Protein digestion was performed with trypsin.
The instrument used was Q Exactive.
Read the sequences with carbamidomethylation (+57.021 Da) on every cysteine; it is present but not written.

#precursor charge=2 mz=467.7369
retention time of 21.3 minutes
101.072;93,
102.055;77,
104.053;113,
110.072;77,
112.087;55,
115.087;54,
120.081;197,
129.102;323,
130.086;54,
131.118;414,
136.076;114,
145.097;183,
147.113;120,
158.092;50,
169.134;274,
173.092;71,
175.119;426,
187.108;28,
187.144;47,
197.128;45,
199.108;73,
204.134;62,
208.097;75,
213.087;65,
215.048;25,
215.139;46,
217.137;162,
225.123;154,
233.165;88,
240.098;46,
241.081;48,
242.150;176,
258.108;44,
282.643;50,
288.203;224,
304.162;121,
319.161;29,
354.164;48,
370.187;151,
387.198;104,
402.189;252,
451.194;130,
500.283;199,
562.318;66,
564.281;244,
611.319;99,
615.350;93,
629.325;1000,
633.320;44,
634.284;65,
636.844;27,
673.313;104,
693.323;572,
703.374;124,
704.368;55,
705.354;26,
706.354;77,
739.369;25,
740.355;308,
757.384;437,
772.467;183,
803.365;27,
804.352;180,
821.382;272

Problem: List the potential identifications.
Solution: IQELM(+15.99)ER
Confidence in the match: 99%

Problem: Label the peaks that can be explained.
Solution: 629.325 y5-CH4SO, 693.323 y5, 757.384 y6-CH4SO, 175.119 y1, 821.382 y6, 402.189 y6-H2O²⁺, 564.281 y4, 500.283 y4-CH4SO, 804.352 y6-NH3, 242.150 b2, 225.123 b2-NH3, 451.194 y3, 304.162 y2, 104.053 imm. M, 387.198 y3-CH4SO, 101.072 imm. Q, 102.055 imm. E, 112.087 imm. R-NH3, 158.092 y1-NH3, 282.643 y4²⁺, 354.164 b3-NH3, 803.365 y6-H2O

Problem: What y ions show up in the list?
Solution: y1, y2, y3, y4, y5 and y6.

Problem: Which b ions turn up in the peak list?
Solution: b2.